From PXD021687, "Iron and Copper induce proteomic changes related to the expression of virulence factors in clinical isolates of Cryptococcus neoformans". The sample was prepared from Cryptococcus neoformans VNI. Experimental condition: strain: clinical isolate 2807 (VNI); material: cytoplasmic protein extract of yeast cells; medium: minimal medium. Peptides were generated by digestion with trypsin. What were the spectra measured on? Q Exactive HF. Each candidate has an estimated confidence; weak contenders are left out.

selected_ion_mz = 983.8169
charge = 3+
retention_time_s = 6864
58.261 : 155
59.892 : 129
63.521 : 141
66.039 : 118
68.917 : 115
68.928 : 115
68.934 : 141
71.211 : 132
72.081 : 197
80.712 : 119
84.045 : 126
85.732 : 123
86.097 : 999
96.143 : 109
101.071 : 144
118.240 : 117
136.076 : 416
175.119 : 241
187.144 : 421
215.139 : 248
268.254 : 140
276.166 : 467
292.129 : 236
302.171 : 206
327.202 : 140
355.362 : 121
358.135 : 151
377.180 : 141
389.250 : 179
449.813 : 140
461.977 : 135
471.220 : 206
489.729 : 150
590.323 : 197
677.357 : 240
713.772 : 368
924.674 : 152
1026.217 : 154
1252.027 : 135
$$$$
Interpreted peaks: {"175.119": "y1", "276.166": "y2", "389.250": "y3", "590.323": "y5", "677.357": "y6", "215.139": "b2", "302.171": "b3", "187.144": "a2", "292.129": "int(YQ)", "72.081": "imm(V)", "84.045": "imm(E-H2O)", "86.097": "imm(L/I)", "101.071": "imm(Q)", "136.076": "imm(Y)"}
First choice: TLSSVTQTTVEVDSLYQGTDFSSNITR, high
Modified residues: none | Formula: C125H201N33O49 | Precursor error: +1.3 ppm | Backbone bonds with an ion: 7 of 26 | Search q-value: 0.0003 | Protein: non-chaperonin molecular chaperone ATPase (CNAG_00334, J9VEL7) | Organism: Cryptococcus neoformans